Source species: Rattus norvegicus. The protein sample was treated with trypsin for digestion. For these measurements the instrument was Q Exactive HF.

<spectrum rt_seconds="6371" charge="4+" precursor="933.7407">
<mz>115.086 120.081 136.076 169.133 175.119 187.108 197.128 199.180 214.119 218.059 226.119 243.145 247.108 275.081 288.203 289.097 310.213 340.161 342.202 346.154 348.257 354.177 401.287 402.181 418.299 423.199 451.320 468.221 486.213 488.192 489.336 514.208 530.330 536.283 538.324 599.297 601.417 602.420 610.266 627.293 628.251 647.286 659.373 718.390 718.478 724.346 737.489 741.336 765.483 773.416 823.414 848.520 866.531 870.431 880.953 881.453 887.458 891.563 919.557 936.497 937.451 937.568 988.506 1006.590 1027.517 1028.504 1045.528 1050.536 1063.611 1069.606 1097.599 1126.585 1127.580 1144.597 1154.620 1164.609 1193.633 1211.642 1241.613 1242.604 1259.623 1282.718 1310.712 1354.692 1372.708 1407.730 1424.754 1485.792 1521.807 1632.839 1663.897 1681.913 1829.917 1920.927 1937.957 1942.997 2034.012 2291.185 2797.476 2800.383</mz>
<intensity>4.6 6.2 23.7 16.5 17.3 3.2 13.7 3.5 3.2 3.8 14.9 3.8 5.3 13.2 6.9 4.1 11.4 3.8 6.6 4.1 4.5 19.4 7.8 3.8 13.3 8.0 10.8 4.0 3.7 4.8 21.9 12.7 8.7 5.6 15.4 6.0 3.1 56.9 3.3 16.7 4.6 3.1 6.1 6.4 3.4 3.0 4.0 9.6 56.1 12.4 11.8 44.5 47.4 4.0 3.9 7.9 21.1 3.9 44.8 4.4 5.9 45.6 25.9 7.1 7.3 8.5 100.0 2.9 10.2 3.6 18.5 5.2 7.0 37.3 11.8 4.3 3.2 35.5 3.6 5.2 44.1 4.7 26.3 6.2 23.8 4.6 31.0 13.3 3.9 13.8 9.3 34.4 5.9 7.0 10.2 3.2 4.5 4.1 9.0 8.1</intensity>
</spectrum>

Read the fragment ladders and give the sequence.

The precursor at m/z 933.7407 with charge 4+ has a neutral mass of 3730.934 Da.

y ladder, starting at 19.018 for water plus a proton, read from the C-terminus:
y1 175.119: +156.101 = R
y2 288.203: +113.084 = L/I
y3 401.287: +113.084 = L/I
y4 530.330: +129.043 = E
y5 659.373: +129.043 = E
y6 773.416: +114.043 = N
y7 887.458: +114.042 = N
y8 988.506: +101.048 = T
y9 1045.528: +57.022 = G
y10 1144.597: +99.069 = V
y11 1259.623: +115.026 = D
y12 1372.708: +113.085 = L/I
y13 1485.792: +113.084 = L/I
y15 1681.913: +196.121 = a gap that may be P + V (this step gives no order)
How far from the last y ion to MH+? 2050.03 = unidentified residues

b series, read from the N-terminus, starting from a proton (1.007):
b1 418.299: +417.292 = L/I with the terminal +304.21
b2 489.336: +71.037 = A
b3 602.420: +113.084 = L/I
b4 765.483: +163.063 = Y
b5 866.531: +101.048 = T
b6 937.568: +71.037 = A
b7 1097.599: +160.031 = C(+57.02)
b8 1154.620: +57.021 = G
b9 1211.642: +57.022 = G
b10 1310.712: +99.070 = V
b11 1424.754: +114.042 = N
b12 1521.807: +97.053 = P
b 1937.957: +416.150 = unidentified residues

Joining the ladders at b 1937.957 and y 1681.913: 113.08 = L/I

Combined: [+304.2071]-LALYTAC[+57.0215]GGVNP<416.150>L<196.121>LLDVGTNNEELLR. These steps give only the mass of each gap. L stands for leucine or isoleucine, which have the same mass.

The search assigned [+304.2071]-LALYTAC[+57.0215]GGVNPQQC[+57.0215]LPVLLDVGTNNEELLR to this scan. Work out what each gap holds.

QQC[+57.0215] weighs 416.148, for the gap of 416.150.
PV weighs 196.121, for the gap of 196.121.
The whole peptide comes to 3730.935 Da, against 3730.934 measured.

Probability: 0.99
Peak identities: 136.076: imm. Y, 169.133: int PV-CO, 175.119: y1, 197.128: int PV, 214.119: int VN, 218.059: int C[+57.0215]G, 226.119: int PQ, 275.081: int C[+57.0215]GG, 288.203: y2, 289.097: int QC[+57.0215], 310.213: int LPV, 340.161: int NPQ, 342.202: int LLD, 354.177: int PQQ, 401.287: y3, 402.181: int QC[+57.0215]L, 418.299: b1, 468.221: int NPQQ, 489.336: b2, 514.208: int PQQC[+57.0215], 530.330: y4, 538.324: int PVLLD, 602.420: b3, 627.293: int PQQC[+57.0215]L, 659.373: y5, 724.346: int PQQC[+57.0215]LP, 737.489: a4, 765.483: b4, 773.416: y6, 848.520: b5-H2O, 866.531: b5, 870.431: y7-NH3, 887.458: y7, 919.557: b6-H2O, 937.568: b6, 988.506: y8, 1027.517: y9-H2O, 1028.504: y9-NH3, 1045.528: y9, 1069.606: a7, 1097.599: b7, 1126.585: y10-H2O, 1127.580: y10-NH3, 1144.597: y10, 1154.620: b8, 1193.633: b9-H2O, 1211.642: b9, 1241.613: y11-H2O, 1242.604: y11-NH3, 1259.623: y11, 1282.718: a10, 1310.712: b10, 1354.692: y12-H2O, 1372.708: y12, 1407.730: b11-NH3, 1424.754: b11, 1485.792: y13, 1521.807: b12, 1632.839: b13-NH3, 1663.897: y15-H2O, 1681.913: y15, 1920.927: b15-NH3, 1937.957: b15, 2034.012: b16-NH3, 2291.185: y20-NH3